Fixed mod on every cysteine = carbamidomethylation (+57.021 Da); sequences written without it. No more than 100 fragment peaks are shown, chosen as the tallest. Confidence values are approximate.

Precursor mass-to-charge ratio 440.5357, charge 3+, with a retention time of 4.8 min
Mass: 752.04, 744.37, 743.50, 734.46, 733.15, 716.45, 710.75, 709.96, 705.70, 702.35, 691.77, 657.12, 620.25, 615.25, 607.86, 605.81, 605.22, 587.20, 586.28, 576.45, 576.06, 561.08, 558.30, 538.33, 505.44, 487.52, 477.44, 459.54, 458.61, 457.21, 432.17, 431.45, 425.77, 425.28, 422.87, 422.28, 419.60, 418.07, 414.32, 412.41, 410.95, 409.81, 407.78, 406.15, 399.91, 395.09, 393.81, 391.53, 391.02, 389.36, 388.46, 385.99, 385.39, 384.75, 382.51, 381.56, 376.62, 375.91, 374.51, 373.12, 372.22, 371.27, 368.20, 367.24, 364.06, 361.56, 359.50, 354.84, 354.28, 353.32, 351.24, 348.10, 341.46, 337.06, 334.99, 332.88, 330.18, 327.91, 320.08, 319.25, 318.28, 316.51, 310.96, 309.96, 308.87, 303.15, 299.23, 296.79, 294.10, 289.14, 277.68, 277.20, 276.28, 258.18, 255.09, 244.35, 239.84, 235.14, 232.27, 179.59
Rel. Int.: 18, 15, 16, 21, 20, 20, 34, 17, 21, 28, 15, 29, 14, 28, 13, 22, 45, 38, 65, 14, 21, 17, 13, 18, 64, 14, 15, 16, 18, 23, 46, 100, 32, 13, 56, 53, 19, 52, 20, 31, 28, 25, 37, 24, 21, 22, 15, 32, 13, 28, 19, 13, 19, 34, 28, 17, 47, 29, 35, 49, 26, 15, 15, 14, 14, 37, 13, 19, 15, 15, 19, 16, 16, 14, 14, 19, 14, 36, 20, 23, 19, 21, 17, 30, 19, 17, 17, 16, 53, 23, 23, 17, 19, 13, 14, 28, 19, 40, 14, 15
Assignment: GRGGGTEEASEGGR
Certainty: 99%
Mods: none
Formula: C49H82N20O23
Explained intensity: 8%
Backbone bonds with an ion: 5 of 13
From protein: Gamma-taxilin (Txlng, Q8BHN1)
Position in protein: 11-24
Measured neutral mass: 1318.585 Da
Stretches of unproven order: G1-G4, G5-E7, A9-S10, G12-R14
What each peak is:
y3 +GGR 289.14
y4 +E 418.07
y6 +AS 576.06
b4 327.91
b7 +GTE 615.25
b8^2 +E 373.12

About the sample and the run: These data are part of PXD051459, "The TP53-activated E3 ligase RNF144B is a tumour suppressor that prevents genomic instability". organism=Mus musculus. The study asks which proteins the TP53 target E3 ubiquitin ligase RNF144B controls during suppression of transformation. Oncogene-expressing (E1A and HRas G12V) mouse embryonic fibroblasts carrying a control shRNA against Renilla luciferase or an shRNA against Rnf144b were compared by label-free steady-state proteomics in three biological replicates each. Sample conditions: material: oncogene-expressing (E1A, HRas G12V) mouse embryonic fibroblasts; genotype: control shRNA (Renilla); medium: DMEM with 10% FBS. Protease used: trypsin. Recorded with HCD fragmentation (instrument: Orbitrap Eclipse). Fragment tolerance: 0.5 m/z.